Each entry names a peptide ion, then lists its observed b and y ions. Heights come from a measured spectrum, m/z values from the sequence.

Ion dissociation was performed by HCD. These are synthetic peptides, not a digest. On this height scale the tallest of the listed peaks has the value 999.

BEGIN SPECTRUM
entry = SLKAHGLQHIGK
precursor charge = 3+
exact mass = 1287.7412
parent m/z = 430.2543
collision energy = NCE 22
peak,M/Z,RelativeIntensity,ion
1,147.113,70,y(1)
2,201.123,160,b(2)
3,204.134,140,y(2)
4,227.642,10,y(4)^2
5,269.161,90,b(5)^2
6,291.672,10,y(5)^2
7,297.672,40,b(6)^2
8,317.218,80,y(3)
9,348.214,20,y(6)^2
10,354.214,70,b(7)^2
11,376.724,170,y(7)^2
12,400.255,20,b(4)
13,418.243,70,b(8)^2
14,445.254,100,y(8)^2
15,454.277,70,y(4)
16,480.772,220,y(9)^2
17,486.772,230,b(9)^2
18,537.314,80,b(5)
19,543.314,170,b(10)^2
20,544.820,999,y(10)^2
21,571.825,150,b(11)^2
22,582.336,100,y(5)
23,594.336,30,b(6)
24,601.362,60,y(11)^2
25,695.420,20,y(6)
26,707.420,10,b(7)
27,752.441,80,y(7)
28,835.478,20,b(8)
END SPECTRUM

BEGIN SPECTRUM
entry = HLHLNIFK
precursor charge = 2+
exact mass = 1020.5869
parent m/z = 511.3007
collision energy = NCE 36
peak,M/Z,RelativeIntensity,ion
1,147.113,519,y(1)
2,251.150,999,b(2)
3,294.181,539,y(2)
4,308.172,829,b(5)^2
5,364.714,80,b(6)^2
6,386.229,70,y(6)^2
7,388.209,160,b(3)
8,407.265,40,y(3)
9,501.293,130,b(4)
10,521.308,240,y(4)
11,615.336,500,b(5)
12,634.392,160,y(5)
13,728.420,220,b(6)
14,771.451,300,y(6)
15,875.489,30,b(7)
16,884.535,80,y(7)
END SPECTRUM

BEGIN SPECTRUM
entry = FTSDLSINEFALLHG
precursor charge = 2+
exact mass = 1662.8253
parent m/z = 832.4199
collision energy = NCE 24
peak,M/Z,RelativeIntensity,ion
1,213.098,280,y(2)
2,249.123,370,b(2)
3,326.182,150,y(3)
4,336.155,30,b(3)
5,439.266,220,y(4)
6,451.182,370,b(4)
7,510.303,180,y(5)
8,564.266,300,b(5)
9,607.332,30,y(11)^2
10,651.298,140,b(6)
11,657.372,210,y(6)
12,708.362,100,y(13)^2
13,758.886,50,y(14)^2
14,764.383,50,b(7)
15,786.414,170,y(7)
16,794.904,40,b(14)^2
17,878.425,20,b(8)
18,900.457,689,y(8)
19,1007.468,50,b(9)
20,1013.541,440,y(9)
21,1100.573,999,y(10)
22,1154.536,20,b(10)
23,1213.658,180,y(11)
24,1225.573,30,b(11)
25,1328.684,120,y(12)
26,1338.658,20,b(12)
27,1415.717,330,y(13)
28,1451.742,10,b(13)
29,1516.764,20,y(14)
END SPECTRUM

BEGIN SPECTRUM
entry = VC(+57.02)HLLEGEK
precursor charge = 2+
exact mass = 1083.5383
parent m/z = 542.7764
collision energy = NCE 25
peak,M/Z,RelativeIntensity,ion
1,147.113,100,y(1)
2,260.106,440,b(2)
3,276.155,20,y(2)
4,333.177,170,y(3)
5,397.165,220,b(3)
6,413.227,729,y(7)^2
7,462.219,100,y(4)
8,493.242,959,y(8)^2
9,510.249,130,b(4)
10,575.304,220,y(5)
11,623.333,70,b(5)
12,688.388,300,y(6)
13,752.376,130,b(6)
14,809.397,30,b(7)
15,825.446,999,y(7)
16,938.440,110,b(8)
17,985.477,100,y(8)
END SPECTRUM

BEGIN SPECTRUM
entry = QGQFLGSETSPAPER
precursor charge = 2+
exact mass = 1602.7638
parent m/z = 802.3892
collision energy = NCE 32
peak,M/Z,RelativeIntensity,ion
1,175.119,80,y(1)
2,186.087,110,b(2)
3,314.146,280,b(3)
4,401.214,180,y(3)
5,461.214,70,b(4)
6,472.251,30,y(4)
7,569.304,270,y(5)
8,574.298,30,b(5)
9,656.336,150,y(6)
10,757.384,210,y(7)
11,886.427,120,y(8)
12,973.458,190,y(9)
13,1030.480,999,y(10)
14,1143.564,340,y(11)
15,1290.632,220,y(12)
16,1418.691,30,y(13)
17,1475.713,30,y(14)
END SPECTRUM

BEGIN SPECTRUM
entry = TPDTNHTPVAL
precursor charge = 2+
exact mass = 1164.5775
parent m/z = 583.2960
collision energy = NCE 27
peak,M/Z,RelativeIntensity,ion
1,132.102,260,y(1)
2,199.108,110,b(2)
3,203.139,569,y(2)
4,302.207,20,y(3)
5,314.135,60,b(3)
6,333.646,40,b(6)^2
7,384.170,210,b(7)^2
8,399.260,290,y(4)
9,415.182,30,b(4)
10,432.696,120,b(8)^2
11,482.230,999,b(9)^2
12,500.308,50,y(5)
13,517.749,589,b(10)^2
14,529.225,20,b(5)
15,532.772,250,y(10)^2
16,637.367,10,y(6)
17,666.284,150,b(6)
18,751.410,20,y(7)
19,767.332,440,b(7)
20,852.457,30,y(8)
21,864.385,20,b(8)
22,963.453,450,b(9)
23,967.484,120,y(9)
24,1034.490,190,b(10)
25,1064.537,30,y(10)
END SPECTRUM

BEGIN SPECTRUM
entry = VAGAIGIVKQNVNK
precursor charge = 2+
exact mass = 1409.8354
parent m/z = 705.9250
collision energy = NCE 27
peak,M/Z,RelativeIntensity,ion
1,147.113,100,y(1)
2,171.113,90,b(2)
3,228.134,180,b(3)
4,261.156,310,y(2)
5,299.171,529,b(4)
6,412.255,190,b(5)
7,469.277,150,b(6)
8,474.267,40,y(4)
9,500.301,140,y(9)^2
10,526.317,40,b(11)^2
11,556.843,300,y(10)^2
12,582.361,130,b(7)
13,592.362,130,y(11)^2
14,602.326,150,y(5)
15,620.872,500,y(12)^2
16,632.872,20,b(13)^2
17,656.391,290,y(13)^2
18,681.429,40,b(8)
19,730.421,230,y(6)
20,829.489,470,y(7)
21,937.583,40,b(10)
22,942.573,200,y(8)
23,999.595,999,y(9)
24,1051.626,40,b(11)
25,1112.679,270,y(10)
26,1150.694,190,b(12)
27,1240.737,100,y(12)
28,1264.737,40,b(13)
END SPECTRUM

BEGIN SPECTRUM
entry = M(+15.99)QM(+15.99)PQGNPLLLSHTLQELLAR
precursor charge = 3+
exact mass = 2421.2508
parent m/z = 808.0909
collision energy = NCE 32
peak,M/Z,RelativeIntensity,ion
1,175.119,70,y(1)
2,246.156,40,y(2)
3,276.101,529,b(2)
4,359.240,40,y(3)
5,423.137,380,b(3)
6,472.324,70,y(4)
7,540.812,70,y(9)^2
8,584.328,50,y(10)^2
9,601.367,40,y(5)
10,640.870,40,y(11)^2
11,648.248,10,b(5)
12,697.412,50,y(12)^2
13,729.425,90,y(6)
14,802.480,230,y(14)^2
15,819.312,80,b(7)
16,842.509,130,y(7)
17,859.502,50,y(15)^2
18,888.012,190,y(16)^2
19,943.557,270,y(8)
20,952.042,70,y(17)^2
21,1000.568,999,y(18)^2
22,1074.086,70,y(19)^2
23,1080.616,180,y(9)
24,1167.648,320,y(10)
25,1280.732,220,y(11)
26,1393.816,110,y(12)
27,1506.900,20,y(13)
28,1603.953,130,y(14)
29,1775.017,20,y(16)
END SPECTRUM

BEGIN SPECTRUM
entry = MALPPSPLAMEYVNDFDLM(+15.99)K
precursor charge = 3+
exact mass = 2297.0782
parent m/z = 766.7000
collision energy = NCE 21
peak,M/Z,RelativeIntensity,ion
1,147.113,185,y(1)
2,203.085,426,b(2)
3,294.148,92,y(2)
4,316.169,407,b(3)
5,407.232,55,y(3)
6,449.702,55,y(7)^2
7,499.237,130,y(8)^2
8,522.259,130,y(4)
9,580.768,92,y(9)^2
10,645.290,92,y(10)^2
11,669.328,259,y(5)
12,694.359,74,b(7)
13,710.810,74,y(11)^2
14,784.355,259,y(6)
15,898.398,999,y(7)
16,943.439,55,y(16)^2
17,991.966,759,y(17)^2
18,997.466,351,y(8)
19,1048.508,111,y(18)^2
20,1084.026,55,y(19)^2
21,1138.563,204,b(11)
22,1160.529,185,y(9)
23,1289.572,55,y(10)
24,1301.627,166,b(12)
END SPECTRUM

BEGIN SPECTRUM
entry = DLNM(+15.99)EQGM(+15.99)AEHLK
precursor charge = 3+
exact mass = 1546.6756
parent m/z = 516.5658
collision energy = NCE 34
peak,M/Z,RelativeIntensity,ion
1,147.113,999,y(1)
2,229.118,916,b(2)
3,260.197,416,y(2)
4,343.161,166,b(3)
5,397.256,500,y(3)
6,490.197,83,b(4)
7,526.298,250,y(4)
8,597.336,500,y(5)
9,603.268,166,y(10)^2
10,660.290,250,y(11)^2
11,744.371,83,y(6)
12,801.392,416,y(7)
13,929.451,83,y(8)
14,1058.494,166,y(9)
END SPECTRUM

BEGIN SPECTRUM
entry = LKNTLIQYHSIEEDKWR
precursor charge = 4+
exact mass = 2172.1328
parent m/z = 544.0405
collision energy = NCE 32
peak,M/Z,RelativeIntensity,ion
1,175.119,170,y(1)
2,242.186,450,b(2)
3,245.126,10,y(5)^3
4,245.150,150,y(3)^2
5,285.684,20,b(5)^2
6,302.664,430,y(4)^2
7,356.229,160,b(3)
8,361.198,410,y(2)
9,367.185,60,y(5)^2
10,400.532,120,y(9)^3
11,431.706,50,y(6)^2
12,454.886,50,y(10)^3
13,457.277,100,b(4)
14,488.248,50,y(7)^2
15,489.293,380,y(3)
16,497.572,40,y(11)^3
17,531.764,340,y(8)^2
18,535.267,230,y(12)^3
19,556.317,10,b(9)^2
20,570.361,210,b(5)
21,572.962,110,y(13)^3
22,599.833,40,b(10)^2
23,600.294,719,y(9)^2
24,604.320,230,y(4)
25,606.644,110,y(14)^3
26,644.659,110,y(15)^3
27,656.375,30,b(11)^2
28,681.826,559,y(10)^2
29,683.445,70,b(6)
30,687.357,190,y(16)^3
31,720.896,40,b(12)^2
32,733.363,170,y(5)
33,745.855,539,y(11)^2
34,802.397,999,y(12)^2
35,811.504,40,b(7)
36,842.931,20,b(14)^2
37,858.939,579,y(13)^2
38,862.405,280,y(6)
39,909.463,130,y(14)^2
40,966.484,50,y(15)^2
41,974.567,20,b(8)
42,975.489,160,y(7)
43,1062.521,370,y(8)
44,1199.580,140,y(9)
45,1362.644,70,y(10)
46,1490.702,20,y(11)
END SPECTRUM

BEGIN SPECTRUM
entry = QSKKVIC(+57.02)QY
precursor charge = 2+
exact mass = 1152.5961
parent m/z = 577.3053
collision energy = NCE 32
peak,M/Z,RelativeIntensity,ion
1,182.081,999,y(1)
2,216.098,205,b(2)
3,310.140,461,y(2)
4,422.739,717,b(7)^2
5,470.170,666,y(3)
6,486.768,359,b(8)^2
7,684.440,205,b(6)
8,810.418,230,y(6)
9,938.513,256,y(7)
END SPECTRUM

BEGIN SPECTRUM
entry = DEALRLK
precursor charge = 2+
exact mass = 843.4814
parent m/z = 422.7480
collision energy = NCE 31
peak,M/Z,RelativeIntensity,ion
1,147.113,90,y(1)
2,245.077,450,b(2)
3,260.197,50,y(2)
4,300.713,100,y(5)^2
5,316.114,80,b(3)
6,365.235,60,y(6)^2
7,416.298,150,y(3)
8,529.382,360,y(4)
9,585.299,80,b(5)
10,600.419,999,y(5)
11,698.383,30,b(6)
12,729.462,40,y(6)
END SPECTRUM